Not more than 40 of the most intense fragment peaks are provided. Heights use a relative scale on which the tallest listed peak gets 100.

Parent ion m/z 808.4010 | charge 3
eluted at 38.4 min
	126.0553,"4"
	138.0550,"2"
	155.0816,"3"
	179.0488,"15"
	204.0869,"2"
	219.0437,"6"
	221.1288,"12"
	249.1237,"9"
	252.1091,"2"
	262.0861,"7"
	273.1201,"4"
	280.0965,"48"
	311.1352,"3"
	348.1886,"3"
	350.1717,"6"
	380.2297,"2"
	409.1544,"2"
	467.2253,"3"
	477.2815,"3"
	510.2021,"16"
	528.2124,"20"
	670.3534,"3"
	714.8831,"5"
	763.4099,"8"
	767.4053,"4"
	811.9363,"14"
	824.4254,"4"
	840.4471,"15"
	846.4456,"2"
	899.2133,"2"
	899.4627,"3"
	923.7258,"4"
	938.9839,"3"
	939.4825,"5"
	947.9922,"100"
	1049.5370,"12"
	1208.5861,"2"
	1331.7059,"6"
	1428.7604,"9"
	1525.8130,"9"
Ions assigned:
y4: 348.1886
y7 +PPQ: 670.3534
y8 +P: 767.4053
y9 +G: 824.4254
y11 +PQ: 1049.5370
y14 +PGK: 1331.7059
y15 +P: 1428.7604
y15^2: 714.8831
y16 +P: 1525.8130
y16^2: 763.4099
y17^2 +P: 811.9363
y18^2 +G: 840.4471
y20^2 +SQ: 947.9922
y20-H2O^2: 938.9839
y20-NH3^2: 939.4825
internal GP: 155.0816
internal SQG: 273.1201
internal PPGK: 380.2297
internal PPPGK: 477.2815
Sequences that fit:
#1 [Carbamyl]-QGGN[Deamidated]KSQGPPPPGKPQGPPPQGGSK (prob. 35%)
#2 [Carbamyl]-Q[Deamidated]GGNKSQGPPPPGKPQGPPPQGGSK (prob. 30%)
#3 [Carbamyl]-QGGNKSQGPPPPGKPQGPPPQGGSK isolated at M+1 (prob. 20%)
#4 something unlisted (prob. 15%)
Precursor neutral mass: 2422.181 Da

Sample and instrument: Source species: Homo sapiens. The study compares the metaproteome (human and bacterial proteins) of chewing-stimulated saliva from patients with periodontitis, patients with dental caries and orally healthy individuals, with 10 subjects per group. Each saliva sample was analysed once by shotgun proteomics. Sample details: material: stimulated saliva; extract: LysC and trypsin digest; method: nano-LC C18 reversed phase, Q Exactive HF, top12 DDA HCD. These are HCD spectra.